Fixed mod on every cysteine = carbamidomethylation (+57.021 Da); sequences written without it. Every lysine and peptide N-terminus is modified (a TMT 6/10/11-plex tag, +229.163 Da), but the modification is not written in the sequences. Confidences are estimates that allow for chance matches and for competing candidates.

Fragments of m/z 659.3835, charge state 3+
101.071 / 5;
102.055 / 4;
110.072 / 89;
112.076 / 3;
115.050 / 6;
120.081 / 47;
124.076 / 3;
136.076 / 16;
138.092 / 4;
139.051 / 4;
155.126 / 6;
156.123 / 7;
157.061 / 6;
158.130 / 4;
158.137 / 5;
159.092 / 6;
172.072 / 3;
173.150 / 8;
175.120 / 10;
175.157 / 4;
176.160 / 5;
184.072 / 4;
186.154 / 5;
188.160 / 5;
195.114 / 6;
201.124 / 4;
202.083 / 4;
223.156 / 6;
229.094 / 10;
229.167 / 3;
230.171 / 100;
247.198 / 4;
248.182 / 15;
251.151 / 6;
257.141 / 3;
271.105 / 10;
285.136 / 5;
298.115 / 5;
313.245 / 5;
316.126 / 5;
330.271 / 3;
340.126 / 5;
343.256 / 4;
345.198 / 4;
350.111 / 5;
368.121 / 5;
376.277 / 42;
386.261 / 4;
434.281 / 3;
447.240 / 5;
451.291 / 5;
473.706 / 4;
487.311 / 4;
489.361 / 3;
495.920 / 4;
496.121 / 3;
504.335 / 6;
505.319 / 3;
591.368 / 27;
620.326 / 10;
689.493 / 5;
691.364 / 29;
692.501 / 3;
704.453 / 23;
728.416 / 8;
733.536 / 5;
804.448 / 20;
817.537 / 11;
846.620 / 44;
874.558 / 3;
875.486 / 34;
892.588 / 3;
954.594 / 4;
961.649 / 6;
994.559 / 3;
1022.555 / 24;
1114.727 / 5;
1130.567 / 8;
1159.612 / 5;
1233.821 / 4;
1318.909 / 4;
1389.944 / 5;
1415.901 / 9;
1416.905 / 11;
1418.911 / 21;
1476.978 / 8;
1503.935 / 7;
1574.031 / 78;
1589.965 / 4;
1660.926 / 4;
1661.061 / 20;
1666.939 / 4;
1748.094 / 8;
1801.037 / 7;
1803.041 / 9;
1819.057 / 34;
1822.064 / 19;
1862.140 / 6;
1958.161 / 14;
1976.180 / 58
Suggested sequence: DQFALAFHLISQK
Match confidence: 99%
Lower-ranked matches: none found
Monoisotopic mass: 1975.1297 Da; Share of listed intensity explained: 41%; Backbone bonds with an ion: 11 of 12; Source protein: Epidermal growth factor receptor substrate 15 (EPS15, P42566); Residues: 280-292; Species: Homo sapiens; Measured neutral mass: 1975.129 Da; Stretches of unproven order: Q2-F3
What each peak is:
ion	m/z
whole tag	230.171
H immonium	110.072
F immonium	120.081
y(1)	376.277
b(6)	875.486
b(4)	691.364
y(3)	591.368
b(7)	1022.555
y(4)	704.453
b(5)	804.448
y(5)	817.537
b(3)	620.326
y(2)	504.335
b(8)	1159.612
Q immonium	101.071
y(2)-NH3	487.311
y(6)	954.594
b(1)	345.198
a(7)	994.559

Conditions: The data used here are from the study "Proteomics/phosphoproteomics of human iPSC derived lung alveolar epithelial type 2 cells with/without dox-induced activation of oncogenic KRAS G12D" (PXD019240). Sample organism: Homo sapiens. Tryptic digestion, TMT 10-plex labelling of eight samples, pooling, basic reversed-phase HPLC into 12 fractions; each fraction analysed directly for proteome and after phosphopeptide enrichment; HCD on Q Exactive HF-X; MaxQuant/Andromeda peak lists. Sample conditions: strain: iPSC line with NKX2-1 GFP and SFTPC tdTomato reporters; material: iPSC-derived alveolar epithelial type 2 cells; genotype: doxycycline-inducible KRAS G12D in AAVS1; extract: whole proteome; tmt mix: doxycycline vs vehicle. Proteolytic enzyme: trypsin. These spectra were measured on Q Exactive HF-X. Fragment peaks have been charge-reduced to 1+ wherever their charge could be determined.